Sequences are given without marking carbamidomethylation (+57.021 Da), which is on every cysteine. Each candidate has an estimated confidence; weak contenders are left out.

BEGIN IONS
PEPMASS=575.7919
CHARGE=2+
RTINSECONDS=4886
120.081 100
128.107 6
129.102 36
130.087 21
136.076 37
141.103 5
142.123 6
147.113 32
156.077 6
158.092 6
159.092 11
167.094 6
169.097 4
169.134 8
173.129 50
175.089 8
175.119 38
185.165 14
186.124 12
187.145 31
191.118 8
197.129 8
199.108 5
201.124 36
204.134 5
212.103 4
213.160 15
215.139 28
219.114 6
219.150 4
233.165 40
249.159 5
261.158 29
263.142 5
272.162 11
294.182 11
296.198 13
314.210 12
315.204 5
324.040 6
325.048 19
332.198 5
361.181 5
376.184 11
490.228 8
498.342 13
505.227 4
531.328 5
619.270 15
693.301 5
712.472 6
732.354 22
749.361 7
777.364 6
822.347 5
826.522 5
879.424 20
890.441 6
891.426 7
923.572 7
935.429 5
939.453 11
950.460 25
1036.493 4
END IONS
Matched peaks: 175.119 y1 +R; 361.181 y3 +AD; 490.228 y4 +E; 619.270 y5 +E; 732.354 y6 +L; 879.424 y7 +F; 950.460 y8 +A; 201.124 b2 +SL; 272.162 b3 +A; 158.092 y1-NH3; 173.129 a2; 332.198 internal-LAF; 120.081 immonium F
Rank 1: SLAFLEEADR (confident)
Monoisotopic mass: 1149.5666 Da
Share of listed intensity explained: 37%
Bond coverage: 7 of 9
Neutral mass: 1149.569 Da

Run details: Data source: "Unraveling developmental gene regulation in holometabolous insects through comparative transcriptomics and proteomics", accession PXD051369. Species sampled: Bombyx mori. For digestion, trypsin was used. How were the spectra acquired? On Orbitrap Exploris 480, using HCD.